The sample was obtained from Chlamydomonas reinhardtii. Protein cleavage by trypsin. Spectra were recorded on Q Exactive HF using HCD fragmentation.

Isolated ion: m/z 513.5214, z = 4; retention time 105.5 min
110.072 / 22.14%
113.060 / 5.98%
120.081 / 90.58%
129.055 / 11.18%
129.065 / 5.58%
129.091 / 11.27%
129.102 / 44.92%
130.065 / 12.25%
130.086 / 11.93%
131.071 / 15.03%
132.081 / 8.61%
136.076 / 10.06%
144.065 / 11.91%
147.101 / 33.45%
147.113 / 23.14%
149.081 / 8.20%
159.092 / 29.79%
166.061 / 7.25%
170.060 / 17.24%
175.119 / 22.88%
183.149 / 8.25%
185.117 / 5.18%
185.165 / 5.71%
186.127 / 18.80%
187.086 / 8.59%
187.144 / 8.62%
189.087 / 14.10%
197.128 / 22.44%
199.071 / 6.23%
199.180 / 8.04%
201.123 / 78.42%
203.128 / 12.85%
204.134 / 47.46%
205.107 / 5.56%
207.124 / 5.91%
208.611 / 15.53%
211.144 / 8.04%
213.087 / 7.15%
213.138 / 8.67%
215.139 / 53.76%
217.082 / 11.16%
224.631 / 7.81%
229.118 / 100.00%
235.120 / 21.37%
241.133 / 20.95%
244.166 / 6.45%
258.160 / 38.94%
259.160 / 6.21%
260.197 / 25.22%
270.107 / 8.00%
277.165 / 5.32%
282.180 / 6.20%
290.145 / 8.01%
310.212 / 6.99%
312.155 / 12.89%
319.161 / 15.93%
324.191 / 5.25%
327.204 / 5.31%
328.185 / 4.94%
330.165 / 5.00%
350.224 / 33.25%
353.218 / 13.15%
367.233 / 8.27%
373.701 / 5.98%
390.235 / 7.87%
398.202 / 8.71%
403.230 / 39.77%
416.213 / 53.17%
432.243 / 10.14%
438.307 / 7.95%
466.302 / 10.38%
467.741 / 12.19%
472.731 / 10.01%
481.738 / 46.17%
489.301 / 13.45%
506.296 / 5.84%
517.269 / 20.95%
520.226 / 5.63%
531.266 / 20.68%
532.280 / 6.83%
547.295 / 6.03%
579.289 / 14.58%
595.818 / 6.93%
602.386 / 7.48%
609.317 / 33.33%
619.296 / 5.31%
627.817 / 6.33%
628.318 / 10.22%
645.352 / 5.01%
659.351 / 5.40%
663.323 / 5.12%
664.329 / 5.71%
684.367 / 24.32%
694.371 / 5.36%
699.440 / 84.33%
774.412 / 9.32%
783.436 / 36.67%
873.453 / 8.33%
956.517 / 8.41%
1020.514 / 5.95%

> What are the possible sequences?
1. DTLIGHTSHVVGVAFTPDGK (confidence 99%)

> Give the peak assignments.
120.081 (immonium F), 416.213 (y4), 204.134 (y2), 481.738 (b9(2+)), 129.102 (y1-H2O), 609.317 (b12(2+)), 147.113 (y1), 110.072 (immonium H), 319.161 (y3), 208.611 (y4(2+)), 189.087 (a2), 312.155 (b3-H2O), 130.086 (y1-NH3), 217.082 (b2), 472.731 (b9-H2O(2+)), 398.202 (y4-H2O), 873.453 (y9-H2O), 270.107 (internal PDG), 199.071 (b2-H2O), 664.329 (y6), 694.371 (b14(2+)), 327.204 (internal VGVA), 330.165 (b3)
Another precursor seems to contribute: DLVPLVGVSK, charge 2, m/z 513.81; its peaks: 229.118 (b2), 328.185 (b3), 390.235 (y4), 489.301 (y5), 602.386 (y6), 699.440 (y7)